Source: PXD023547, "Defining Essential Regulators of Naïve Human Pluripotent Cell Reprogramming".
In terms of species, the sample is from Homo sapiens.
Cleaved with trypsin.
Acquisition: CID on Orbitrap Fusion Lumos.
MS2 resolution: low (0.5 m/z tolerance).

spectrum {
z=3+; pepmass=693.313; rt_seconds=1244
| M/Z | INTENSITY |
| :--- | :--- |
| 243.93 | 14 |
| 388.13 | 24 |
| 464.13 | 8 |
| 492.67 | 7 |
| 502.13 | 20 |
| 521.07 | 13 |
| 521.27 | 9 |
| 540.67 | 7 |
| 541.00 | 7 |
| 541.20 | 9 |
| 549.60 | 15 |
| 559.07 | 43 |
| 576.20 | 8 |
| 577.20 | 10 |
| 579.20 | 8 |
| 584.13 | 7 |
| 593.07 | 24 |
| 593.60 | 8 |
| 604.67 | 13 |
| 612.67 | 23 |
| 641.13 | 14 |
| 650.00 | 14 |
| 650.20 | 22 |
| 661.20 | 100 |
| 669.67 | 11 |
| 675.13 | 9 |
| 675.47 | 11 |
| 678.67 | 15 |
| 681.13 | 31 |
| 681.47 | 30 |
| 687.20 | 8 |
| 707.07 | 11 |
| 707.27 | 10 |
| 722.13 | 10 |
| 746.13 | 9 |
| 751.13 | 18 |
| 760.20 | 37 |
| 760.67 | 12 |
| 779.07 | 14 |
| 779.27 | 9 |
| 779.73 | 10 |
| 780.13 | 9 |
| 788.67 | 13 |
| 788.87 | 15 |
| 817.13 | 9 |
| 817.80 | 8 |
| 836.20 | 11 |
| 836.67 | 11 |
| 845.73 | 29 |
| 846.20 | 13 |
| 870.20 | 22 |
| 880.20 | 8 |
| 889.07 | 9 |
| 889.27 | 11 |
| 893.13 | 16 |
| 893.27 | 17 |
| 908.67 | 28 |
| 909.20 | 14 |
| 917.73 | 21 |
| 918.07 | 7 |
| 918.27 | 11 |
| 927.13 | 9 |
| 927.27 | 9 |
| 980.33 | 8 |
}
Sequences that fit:
  [TMTpro]-GGSGGSYGGGGSGGGYGGGSGS[Dehydrated]R, tentative
  [TMTpro]-GGSGGSYGGGGSGGGYGGGS[Dehydrated]GSR, speculative
Too few site-determining ions to place the modification firmly.
From protein: Keratin, type I cytoskeletal 9 (KRT9, P35527) | Residues: 491-513 | Measured neutral mass: 2076.917 Da
Fragment annotation for the first candidate: 243.93 y2 | 388.13 y4 | 502.13 y6 | 559.07 y7 | 722.13 y8 | 779.07 y9 | 836.20 y10 | 893.27 y11 | 980.33 y12 | 576.20 y15++ | 604.67 y16++ | 707.07 b6 | 870.20 b7 | 927.13 b8 | 492.67 b9++ | 549.60 b11++ | 593.07 b12++ | 650.20 b14++ | 678.67 b15++ | 760.20 b16++ | 788.87 b17++ | 817.13 b18++ | 845.73 b19++ | 889.27 b20++ | 917.73 b21++ | 540.67 b11-H2O++ | 584.13 b12-H2O++ | 687.20 prec-H2O+++